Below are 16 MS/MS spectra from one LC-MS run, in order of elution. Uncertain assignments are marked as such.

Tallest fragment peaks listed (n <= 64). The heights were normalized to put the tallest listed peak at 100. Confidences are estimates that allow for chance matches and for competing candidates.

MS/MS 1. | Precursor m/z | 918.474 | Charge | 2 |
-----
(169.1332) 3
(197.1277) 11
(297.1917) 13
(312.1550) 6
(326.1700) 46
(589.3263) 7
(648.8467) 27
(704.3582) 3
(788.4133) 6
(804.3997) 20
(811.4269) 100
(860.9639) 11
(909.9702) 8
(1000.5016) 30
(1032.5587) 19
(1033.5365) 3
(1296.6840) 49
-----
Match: DVPVEPAKPAQDAKQDK, fairly high
Modifications: none | Protein match: Glucans biosynthesis protein G (opgG, Q88D03)
Fragment ions:
- 169.1332: int(VP-CO)
- 197.1277: int(VP)
- 297.1917: int(PAK)
- 312.1550: b3
- 326.1700: int(PVE)
- 589.3263: y5
- 648.8467: y12(2+)
- 704.3582: y6
- 811.4269: y15(2+)
- 860.9639: y16(2+)
- 909.9702: prec-NH3(2+)
- 1000.5016: y9
- 1296.6840: y12

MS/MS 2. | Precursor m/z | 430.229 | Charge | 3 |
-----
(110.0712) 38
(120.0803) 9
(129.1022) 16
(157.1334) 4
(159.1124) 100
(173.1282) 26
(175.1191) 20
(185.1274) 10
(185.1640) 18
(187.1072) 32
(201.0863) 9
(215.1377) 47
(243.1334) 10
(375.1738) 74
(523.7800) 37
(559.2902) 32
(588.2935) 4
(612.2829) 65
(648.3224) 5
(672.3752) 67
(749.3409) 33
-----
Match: LEAIIHGGGHER, fairly high
Modifications: none | Protein match: Cysteine desulfurase IscS (iscS, Q88PK8)
Fragment ions:
- 110.0712: Imm-H
- 157.1334: int(AI-CO)
- 175.1191: y1
- 185.1274: int(AI)
- 201.0863: int(EA)
- 215.1377: a2
- 243.1334: b2
- 375.1738: y7(2+)
- 523.7800: y10(2+)
- 588.2935: y11(2+)
- 612.2829: y6
- 749.3409: y7

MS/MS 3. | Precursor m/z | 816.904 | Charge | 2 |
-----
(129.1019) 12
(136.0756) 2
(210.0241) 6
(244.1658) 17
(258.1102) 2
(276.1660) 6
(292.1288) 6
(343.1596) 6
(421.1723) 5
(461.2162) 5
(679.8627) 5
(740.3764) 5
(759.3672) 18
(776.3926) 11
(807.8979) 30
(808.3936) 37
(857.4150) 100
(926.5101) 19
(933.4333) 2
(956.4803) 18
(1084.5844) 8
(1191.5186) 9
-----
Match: QEYQKVPGLEGC(cam)PK, high
Modifications: carbamidomethylation on C12 | Protein match: D-2-hydroxyglutarate dehydrogenase (ydiJ, Q88EH0)
Fragment ions:
- 129.1019: y1-H2O
- 136.0756: Imm-Y
- 244.1658: y2
- 258.1102: b2
- 292.1288: int(YQ)
- 421.1723: b3
- 461.2162: y4
- 759.3672: b6-NH3
- 776.3926: b6
- 807.8979: prec-H2O(2+)
- 808.3936: prec-NH3(2+)
- 857.4150: y8
- 956.4803: y9
- 1084.5844: y10

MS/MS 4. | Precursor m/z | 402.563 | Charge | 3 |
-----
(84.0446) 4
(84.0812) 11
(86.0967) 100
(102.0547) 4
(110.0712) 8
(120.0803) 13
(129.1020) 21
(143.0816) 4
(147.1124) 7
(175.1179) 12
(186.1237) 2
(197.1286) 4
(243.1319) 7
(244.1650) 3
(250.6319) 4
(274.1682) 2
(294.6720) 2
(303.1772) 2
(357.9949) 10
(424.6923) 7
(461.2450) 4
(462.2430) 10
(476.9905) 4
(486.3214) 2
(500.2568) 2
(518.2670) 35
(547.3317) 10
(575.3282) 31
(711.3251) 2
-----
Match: TRGFLIGGTAGR, high
Modifications: none | Protein match: Pyruvate dehydrogenase E1 component (aceE, Q88QZ5)
Fragment ions:
- 86.0967: Imm-L/I
- 120.0803: Imm-F
- 175.1179: y1
- 250.6319: y6-H2O(2+)
- 303.1772: y3
- 461.2450: y5
- 462.2430: b4
- 500.2568: y6-H2O
- 518.2670: y6
- 547.3317: a5
- 575.3282: b5

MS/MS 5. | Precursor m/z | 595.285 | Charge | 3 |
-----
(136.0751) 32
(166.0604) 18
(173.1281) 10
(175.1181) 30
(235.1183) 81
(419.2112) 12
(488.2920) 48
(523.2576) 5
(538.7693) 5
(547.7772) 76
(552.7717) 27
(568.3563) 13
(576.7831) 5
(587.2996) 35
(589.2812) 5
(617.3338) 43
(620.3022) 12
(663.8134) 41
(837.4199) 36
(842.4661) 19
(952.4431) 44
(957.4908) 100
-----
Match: QSELSSSLDGYEGGAKR, high
Modifications: none | Protein match: DNA helicase-related protein (PP_3691, Q88GN0)
Fragment ions:
- 136.0751: Imm-Y
- 175.1181: y1
- 419.2112: y8(2+)
- 488.2920: y5
- 576.7831: y11(2+)
- 589.2812: prec-H2O(3+)
- 617.3338: y6
- 620.3022: y12(2+)
- 663.8134: y13(2+)
- 837.4199: y8
- 952.4431: y9

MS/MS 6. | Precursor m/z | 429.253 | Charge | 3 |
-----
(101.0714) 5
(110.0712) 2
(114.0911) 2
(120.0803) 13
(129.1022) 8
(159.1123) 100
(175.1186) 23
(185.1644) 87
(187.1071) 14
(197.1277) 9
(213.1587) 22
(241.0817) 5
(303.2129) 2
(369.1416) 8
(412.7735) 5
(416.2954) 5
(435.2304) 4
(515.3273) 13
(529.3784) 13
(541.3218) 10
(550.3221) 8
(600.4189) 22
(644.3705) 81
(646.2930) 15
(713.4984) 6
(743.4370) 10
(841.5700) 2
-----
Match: SVEEQLALIKR, high
Modifications: none | Protein match: Tyrosine--tRNA ligase (tyrS, Q88QQ2)
Fragment ions:
- 101.0714: Imm-Q
- 159.1123: a2
- 175.1186: y1
- 187.1071: b2
- 303.2129: y2
- 412.7735: y7-NH3(2+)
- 416.2954: y3
- 529.3784: y4
- 541.3218: y9-H2O(2+)
- 550.3221: y9(2+)
- 600.4189: y5
- 713.4984: y6
- 841.5700: y7

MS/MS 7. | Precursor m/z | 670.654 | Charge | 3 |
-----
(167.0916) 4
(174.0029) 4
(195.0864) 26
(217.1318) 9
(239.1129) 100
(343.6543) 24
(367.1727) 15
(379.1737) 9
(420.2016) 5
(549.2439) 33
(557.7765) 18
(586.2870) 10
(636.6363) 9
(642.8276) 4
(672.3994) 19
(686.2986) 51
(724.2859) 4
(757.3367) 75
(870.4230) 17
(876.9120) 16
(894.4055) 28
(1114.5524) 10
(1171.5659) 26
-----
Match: QAAELPMLM(ox)LGEEFQMR, very low; or QAAELPM(ox)LMLGEEFQMR, very low; or QAAELPMLMLGEEFQM(ox)R, very low
The peaks do not settle the modification site.
Fragment ions (top candidate):
- 870.4230: y14(2+)
- 1114.5524: b10
- 1171.5659: b11

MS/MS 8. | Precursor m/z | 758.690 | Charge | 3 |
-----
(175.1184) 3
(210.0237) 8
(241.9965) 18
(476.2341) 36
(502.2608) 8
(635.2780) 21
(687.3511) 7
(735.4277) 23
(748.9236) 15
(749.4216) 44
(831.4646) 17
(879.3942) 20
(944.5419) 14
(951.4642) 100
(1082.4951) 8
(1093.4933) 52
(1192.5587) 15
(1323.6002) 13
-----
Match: RYADEPFVDVMPAGSHPETR, fairly high
Modifications: none | Protein match: N-acetyl-gamma-glutamyl-phosphate reductase 1 (argC1, Q88QQ6)
Fragment ions:
- 175.1184: y1
- 476.2341: y9(2+)
- 502.2608: y4
- 635.2780: b5
- 879.3942: b7
- 951.4642: y9
- 1082.4951: y10
- 1093.4933: b9
- 1192.5587: b10
- 1323.6002: b11

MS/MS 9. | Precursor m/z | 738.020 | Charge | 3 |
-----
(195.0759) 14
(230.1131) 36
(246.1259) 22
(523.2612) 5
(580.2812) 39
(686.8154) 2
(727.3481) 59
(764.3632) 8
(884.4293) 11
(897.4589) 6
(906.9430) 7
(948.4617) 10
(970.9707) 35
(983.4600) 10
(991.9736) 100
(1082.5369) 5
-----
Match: TQSQYRPGPDANGLFGSFGGR, high
Modifications: none | Protein match: Tryptophan synthase beta chain (trpB, Q88RP6)
Fragment ions:
- 230.1131: b2
- 523.2612: y5
- 580.2812: y6
- 686.8154: b13(2+)
- 727.3481: y7
- 764.3632: b6
- 884.4293: y17(2+)
- 897.4589: y9
- 948.4617: y18(2+)
- 983.4600: y19-NH3(2+)
- 991.9736: y19(2+)
- 1082.5369: y11

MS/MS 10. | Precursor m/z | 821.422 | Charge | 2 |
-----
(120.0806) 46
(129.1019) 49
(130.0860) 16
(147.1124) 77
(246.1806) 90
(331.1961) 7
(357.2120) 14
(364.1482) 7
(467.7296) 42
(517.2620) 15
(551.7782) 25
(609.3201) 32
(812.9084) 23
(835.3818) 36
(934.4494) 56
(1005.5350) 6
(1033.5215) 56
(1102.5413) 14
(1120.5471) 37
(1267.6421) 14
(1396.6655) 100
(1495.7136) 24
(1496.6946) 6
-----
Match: RQMSGFGAVVSFEVK, high
Modifications: none | Protein match: O-succinylhomoserine sulfhydrylase (metZ, Q88LD4)
Fragment ions:
- 120.0806: Imm-F
- 129.1019: y1-H2O
- 130.0860: y1-NH3
- 147.1124: y1
- 246.1806: y2
- 357.2120: y3-H2O
- 364.1482: int(SFE)
- 467.7296: b9(2+)
- 517.2620: b10(2+)
- 551.7782: b11-H2O(2+)
- 609.3201: y5
- 812.9084: prec-NH3(2+)
- 835.3818: b8
- 934.4494: b9
- 1033.5215: b10
- 1102.5413: b11-H2O
- 1120.5471: b11
- 1396.6655: b13
- 1495.7136: b14

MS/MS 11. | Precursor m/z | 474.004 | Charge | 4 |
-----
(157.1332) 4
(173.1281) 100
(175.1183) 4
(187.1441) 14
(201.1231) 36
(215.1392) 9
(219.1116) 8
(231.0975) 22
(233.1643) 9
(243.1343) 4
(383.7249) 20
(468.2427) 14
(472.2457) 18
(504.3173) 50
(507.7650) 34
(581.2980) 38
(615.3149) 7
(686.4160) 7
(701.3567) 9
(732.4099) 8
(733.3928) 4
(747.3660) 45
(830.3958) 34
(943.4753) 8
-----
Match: KVYIPMFAIEEDRGPK, fairly high
Modifications: none | Protein match: aconitate hydratase (acnA-II, Q88KF4)
Fragment ions:
- 472.2457: y8(2+)
- 504.3173: b4
- 507.7650: y9(2+)
- 581.2980: y10(2+)
- 701.3567: y6
- 732.4099: b6
- 830.3958: y7
- 943.4753: y8

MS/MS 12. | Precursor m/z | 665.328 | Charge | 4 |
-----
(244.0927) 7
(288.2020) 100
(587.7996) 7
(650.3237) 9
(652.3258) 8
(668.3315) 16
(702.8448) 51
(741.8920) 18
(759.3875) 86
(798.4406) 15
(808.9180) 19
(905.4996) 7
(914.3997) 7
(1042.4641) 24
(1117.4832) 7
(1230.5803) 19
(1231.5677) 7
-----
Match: HVVGSTSMDQVLTEGREQMAVDIR, fairly high
Modifications: none | Protein match: Protein HflK (hflK, Q88DD5)
Fragment ions:
- 244.0927: int(DQ)
- 288.2020: y2
- 587.7996: y10(2+)
- 650.3237: b7-H2O
- 652.3258: y11(2+)
- 668.3315: b7
- 702.8448: y12(2+)
- 759.3875: y13(2+)
- 808.9180: y14(2+)
- 914.3997: b9
- 1042.4641: b10

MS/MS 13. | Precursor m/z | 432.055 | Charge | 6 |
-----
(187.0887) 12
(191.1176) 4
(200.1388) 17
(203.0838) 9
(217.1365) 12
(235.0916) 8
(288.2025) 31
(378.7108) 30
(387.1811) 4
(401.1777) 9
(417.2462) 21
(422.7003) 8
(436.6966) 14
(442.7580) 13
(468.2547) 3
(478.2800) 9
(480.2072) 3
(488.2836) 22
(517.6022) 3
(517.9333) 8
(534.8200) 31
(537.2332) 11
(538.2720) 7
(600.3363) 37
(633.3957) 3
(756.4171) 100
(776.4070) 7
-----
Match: DKTHGDFASNIAMMLAKPAGMKPR, fairly high
Modifications: none | Protein match: Arginine--tRNA ligase (argS, Q88CU1)
Fragment ions:
- 200.1388: int(AK)
- 203.0838: int(AM)
- 378.7108: y7(2+)
- 401.1777: b7(2+)
- 436.6966: b8(2+)
- 442.7580: y8(2+)
- 478.2800: y9(2+)
- 480.2072: b9(2+)
- 534.8200: y10(2+)
- 537.2332: b10(2+)
- 600.3363: y11(2+)
- 756.4171: y7

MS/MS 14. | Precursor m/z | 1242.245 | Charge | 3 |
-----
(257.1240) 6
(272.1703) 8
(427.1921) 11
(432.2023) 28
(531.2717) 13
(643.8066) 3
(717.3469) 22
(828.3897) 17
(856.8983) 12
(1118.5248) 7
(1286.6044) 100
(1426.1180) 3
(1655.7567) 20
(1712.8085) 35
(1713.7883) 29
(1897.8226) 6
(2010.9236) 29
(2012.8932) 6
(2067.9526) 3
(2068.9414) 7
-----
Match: AGQLTAM(ox)ALPEHDM(ox)ANTDIGPSGQPANTWWVC(cam)PR, medium; or PGQLTAMALPEQDMANTEIGPSGQPANTWWVC(cam)PR isolated at M+1, very low
Another sequence also explains some of the peaks.
Fragment ions (top candidate):
- 257.1240: b3
- 272.1703: y2
- 432.2023: y3
- 531.2717: y4
- 643.8066: y10(2+)
- 717.3469: y5
- 828.3897: y14(2+)
- 856.8983: y15(2+)
- 1118.5248: y8
- 1286.6044: y10
- 1655.7567: y14
- 1712.8085: y15
- 2012.8932: b19

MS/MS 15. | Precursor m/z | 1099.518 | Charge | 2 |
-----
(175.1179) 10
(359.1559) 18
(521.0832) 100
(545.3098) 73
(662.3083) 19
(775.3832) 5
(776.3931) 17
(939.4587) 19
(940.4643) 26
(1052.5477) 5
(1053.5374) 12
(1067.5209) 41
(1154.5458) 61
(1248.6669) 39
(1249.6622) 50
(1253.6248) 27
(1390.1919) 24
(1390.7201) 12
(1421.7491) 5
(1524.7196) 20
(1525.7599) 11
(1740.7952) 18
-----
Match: VDSGVSEGDVVSPFYDPMLGK, fairly high
Modifications: none | Protein match: Biotin carboxylase (mccA, Q88FM2)
Fragment ions:
- 359.1559: b4
- 545.3098: y5
- 1067.5209: y9
- 1154.5458: y10
- 1253.6248: y11
- 1524.7196: y14
- 1740.7952: y16

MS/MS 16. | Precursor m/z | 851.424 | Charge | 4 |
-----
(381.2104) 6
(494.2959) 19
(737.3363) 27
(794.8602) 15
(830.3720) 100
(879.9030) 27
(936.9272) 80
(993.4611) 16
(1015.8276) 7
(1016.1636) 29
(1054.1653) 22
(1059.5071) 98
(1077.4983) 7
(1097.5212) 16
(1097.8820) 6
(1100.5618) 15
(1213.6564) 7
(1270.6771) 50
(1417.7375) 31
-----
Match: LLMDTLRAEGLGFLNVADSATHHEMADLYAK, fairly high
Modifications: none | Protein match: Ribonucleoside-diphosphate reductase (nrdA, Q88NM8)
Fragment ions:
- 381.2104: y3
- 494.2959: y4
- 737.3363: y13(2+)
- 794.8602: y14(2+)
- 830.3720: y15(2+)
- 879.9030: y16(2+)
- 936.9272: y17(2+)
- 993.4611: y18(2+)
- 1015.8276: y28(3+)
- 1059.5071: y29(3+)
- 1077.4983: y9
- 1100.5618: b10
- 1213.6564: b11
- 1270.6771: b12
- 1417.7375: b13

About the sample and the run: Species of origin: Pseudomonas putida KT2440. The sample: strain: PaW85 (KT2440 isogenic); material: whole cells; genotype: rluA deletion; medium: M9 glucose + casamino acids; time: mid-log phase. Enzymatic digestion was performed using trypsin. The measurements were made on LTQ Orbitrap XL.